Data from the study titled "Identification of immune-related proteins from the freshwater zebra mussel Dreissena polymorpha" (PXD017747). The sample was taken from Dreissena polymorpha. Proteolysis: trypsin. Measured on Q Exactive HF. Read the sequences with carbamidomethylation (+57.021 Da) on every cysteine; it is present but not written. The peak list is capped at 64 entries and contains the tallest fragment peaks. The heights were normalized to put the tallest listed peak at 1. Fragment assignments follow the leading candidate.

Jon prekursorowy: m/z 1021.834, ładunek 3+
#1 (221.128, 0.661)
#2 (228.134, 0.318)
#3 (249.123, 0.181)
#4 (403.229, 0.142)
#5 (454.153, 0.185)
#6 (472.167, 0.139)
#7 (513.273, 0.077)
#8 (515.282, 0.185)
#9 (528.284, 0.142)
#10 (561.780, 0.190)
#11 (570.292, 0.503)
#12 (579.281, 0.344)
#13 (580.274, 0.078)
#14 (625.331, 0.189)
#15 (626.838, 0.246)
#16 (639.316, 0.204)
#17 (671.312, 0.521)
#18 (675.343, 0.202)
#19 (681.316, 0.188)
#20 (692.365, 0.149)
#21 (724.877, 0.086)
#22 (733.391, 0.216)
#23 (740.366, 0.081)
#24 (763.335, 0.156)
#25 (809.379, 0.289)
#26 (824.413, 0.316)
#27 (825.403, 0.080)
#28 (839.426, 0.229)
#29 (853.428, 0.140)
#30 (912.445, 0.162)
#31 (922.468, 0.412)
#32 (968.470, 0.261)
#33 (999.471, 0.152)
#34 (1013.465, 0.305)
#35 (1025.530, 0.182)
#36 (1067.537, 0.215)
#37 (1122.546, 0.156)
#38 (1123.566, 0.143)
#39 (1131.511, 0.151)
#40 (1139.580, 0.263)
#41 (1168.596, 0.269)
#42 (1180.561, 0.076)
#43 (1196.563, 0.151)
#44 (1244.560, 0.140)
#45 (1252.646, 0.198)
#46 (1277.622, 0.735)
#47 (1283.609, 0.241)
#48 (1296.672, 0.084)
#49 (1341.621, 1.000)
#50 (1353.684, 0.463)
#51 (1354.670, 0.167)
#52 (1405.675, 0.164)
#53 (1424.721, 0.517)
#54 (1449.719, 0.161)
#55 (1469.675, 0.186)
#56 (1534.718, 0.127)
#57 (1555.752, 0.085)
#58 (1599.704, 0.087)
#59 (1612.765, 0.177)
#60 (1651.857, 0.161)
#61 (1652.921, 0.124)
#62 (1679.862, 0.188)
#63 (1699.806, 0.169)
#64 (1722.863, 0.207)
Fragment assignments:
- 579.281: y5
- 692.365: y6
- 839.426: y7
- 999.471: y8
- 1244.560: y11
- 1341.621: y12
- 671.312: y12^2
- 1469.675: y14
- 528.284: b4
- 625.331: b5
- 912.445: b8
- 1025.530: b9
- 513.273: b9^2
- 1139.580: b10
- 570.292: b10^2
- 1252.646: b11
- 626.838: b11^2
- 733.391: b13^2
- 1651.857: b15
- 1722.863: b16
- 515.282: y5-64
- 675.343: y6-17
- 1180.561: y11-64
- 1277.622: y12-64
- 639.316: y12-64^2
- 1405.675: y14-64
- 1534.718: y15-64
- 1067.537: y20-18^2
- 1122.546: b10-17
- 561.780: b10-17^2
- 724.877: b13-17^2
- 853.428: b16-17^2
- 228.134: internal LN
Candidate peptides:
- K[Carbamyl]EARPGTELNLNVEGAPGSTCFIGM[Oxidation]LDK, probability 85%
PTMs: carbamylation on K1 and oxidation on M25; Theoretical neutral mass: 3062.4801 Da; Share of listed intensity explained: 55%; Bond coverage: 15 of 27